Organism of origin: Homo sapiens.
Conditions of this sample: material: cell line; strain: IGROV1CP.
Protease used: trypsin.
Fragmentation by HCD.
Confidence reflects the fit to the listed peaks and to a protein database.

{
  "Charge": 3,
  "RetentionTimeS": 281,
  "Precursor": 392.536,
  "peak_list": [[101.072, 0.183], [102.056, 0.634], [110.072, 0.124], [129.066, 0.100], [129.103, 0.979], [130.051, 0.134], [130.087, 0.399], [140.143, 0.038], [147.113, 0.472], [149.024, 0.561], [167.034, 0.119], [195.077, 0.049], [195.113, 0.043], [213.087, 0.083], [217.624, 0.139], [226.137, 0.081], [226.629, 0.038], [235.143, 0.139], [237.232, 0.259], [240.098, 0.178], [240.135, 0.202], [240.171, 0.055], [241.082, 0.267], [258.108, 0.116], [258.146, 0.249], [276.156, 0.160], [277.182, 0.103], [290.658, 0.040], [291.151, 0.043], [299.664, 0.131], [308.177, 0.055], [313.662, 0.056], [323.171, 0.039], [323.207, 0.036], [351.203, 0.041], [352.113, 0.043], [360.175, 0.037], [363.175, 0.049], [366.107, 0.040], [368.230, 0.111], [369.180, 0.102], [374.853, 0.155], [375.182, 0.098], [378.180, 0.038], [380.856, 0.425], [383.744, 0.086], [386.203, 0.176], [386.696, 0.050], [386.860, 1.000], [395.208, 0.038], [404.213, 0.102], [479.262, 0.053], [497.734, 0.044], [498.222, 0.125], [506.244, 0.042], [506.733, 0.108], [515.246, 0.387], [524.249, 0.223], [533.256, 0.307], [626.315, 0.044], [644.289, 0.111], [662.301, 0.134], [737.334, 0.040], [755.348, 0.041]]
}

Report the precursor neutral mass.
Take the m/z, subtract 1.00728, multiply what remains by 3, and you get 1174.586 Da.

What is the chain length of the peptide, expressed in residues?
Number of residues: 9.

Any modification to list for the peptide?
The answer is no.

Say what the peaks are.
  147.11 y1+
  276.16 y2+
  404.21 y3+
  533.26 y4+
  662.30 y5+
  524.25 y8++
  129.10 b2++
  386.70 b6++
  515.25 b8++
  130.09 y1-NH3+
  258.15 y2-H2O+
  386.20 y3-H2O+
  644.29 y5-H2O+
  240.17 b2-NH3+
  368.23 b3-NH3+
  626.32 b5-NH3+
  313.66 b5-NH3++
  378.18 b6-NH3++
  506.24 b8-H2O++
  506.73 b8-NH3++
  386.86 parent-NH3+++
  240.10 QE-H2O internal
  258.11 QE internal
  101.07 immonium Q
  102.06 immonium E

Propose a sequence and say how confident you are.
KKQEEEQEK (99%)